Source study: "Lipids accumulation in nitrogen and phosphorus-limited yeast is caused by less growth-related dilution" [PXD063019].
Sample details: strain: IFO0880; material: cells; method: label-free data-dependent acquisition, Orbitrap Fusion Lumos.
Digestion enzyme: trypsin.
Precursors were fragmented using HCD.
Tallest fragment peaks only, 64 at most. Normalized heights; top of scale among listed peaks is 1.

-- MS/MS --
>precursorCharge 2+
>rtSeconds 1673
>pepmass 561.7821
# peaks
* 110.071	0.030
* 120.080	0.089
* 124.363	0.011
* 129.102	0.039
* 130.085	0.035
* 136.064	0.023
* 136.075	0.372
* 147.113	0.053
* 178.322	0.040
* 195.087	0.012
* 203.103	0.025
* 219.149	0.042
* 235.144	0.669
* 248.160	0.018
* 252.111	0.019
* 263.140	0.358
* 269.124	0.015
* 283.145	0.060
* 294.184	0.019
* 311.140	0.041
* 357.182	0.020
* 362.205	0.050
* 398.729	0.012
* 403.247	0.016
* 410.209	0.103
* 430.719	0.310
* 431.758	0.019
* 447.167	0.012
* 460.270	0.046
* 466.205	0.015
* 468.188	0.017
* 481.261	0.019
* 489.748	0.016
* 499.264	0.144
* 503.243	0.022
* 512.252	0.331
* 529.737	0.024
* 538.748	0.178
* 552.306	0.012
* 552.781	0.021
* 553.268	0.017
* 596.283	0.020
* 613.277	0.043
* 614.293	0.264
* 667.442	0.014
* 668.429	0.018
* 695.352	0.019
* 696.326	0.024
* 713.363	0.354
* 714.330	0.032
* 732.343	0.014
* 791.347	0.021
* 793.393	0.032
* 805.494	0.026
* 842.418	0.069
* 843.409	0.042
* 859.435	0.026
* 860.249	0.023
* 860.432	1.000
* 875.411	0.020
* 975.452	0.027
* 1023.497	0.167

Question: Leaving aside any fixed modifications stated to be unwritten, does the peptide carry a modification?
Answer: No reportable modification.

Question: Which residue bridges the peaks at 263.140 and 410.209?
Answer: It works out to 147.069, which fits phenylalanine (F) (residue mass 147.068).

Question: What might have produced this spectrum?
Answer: VYFVDHNTK, 0.99

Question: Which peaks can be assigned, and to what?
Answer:
y1 147.113
y2 248.160
y3 362.205
y4 499.264
y5 614.293
y6 713.363
y6 2+ 357.182
y7 860.432
y7 2+ 430.719
y8 1023.497
y8 2+ 512.252
b2 263.140
b3 410.209
b7 875.411
y1-H2O 129.102
y1-NH3 130.085
y4-H2O 481.261
y5-H2O 596.283
y6-H2O 695.352
y6-NH3 696.326
y7-H2O 842.418
y7-NH3 843.409
y8-H2O 2+ 503.243
a2 235.144
p-H2O 2+ 552.781
p-NH3 2+ 553.268
internal-HN 252.111
internal-YF-CO 283.145
internal-YF 311.140
internal-VDHN 466.205
internal-DHNT 468.188
Imm-H 110.071
Imm-F 120.080
Imm-Y 136.075

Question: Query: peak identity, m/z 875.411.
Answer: The ion b7 accounts for m/z 875.411: the first 7 residues (VYFVDHN), charge 1+.

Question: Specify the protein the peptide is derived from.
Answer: E3 ubiquitin-protein ligase (B0I71DRAFT_123547, A0A1D8NIW7, Yarrowia lipolytica), residues 448 to 456 (not unique: other genes encoding it, 3).

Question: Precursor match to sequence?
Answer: theoretical_mz=561.7826; error=-0.8 ppm.

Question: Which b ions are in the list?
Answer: b2, b3 and b7.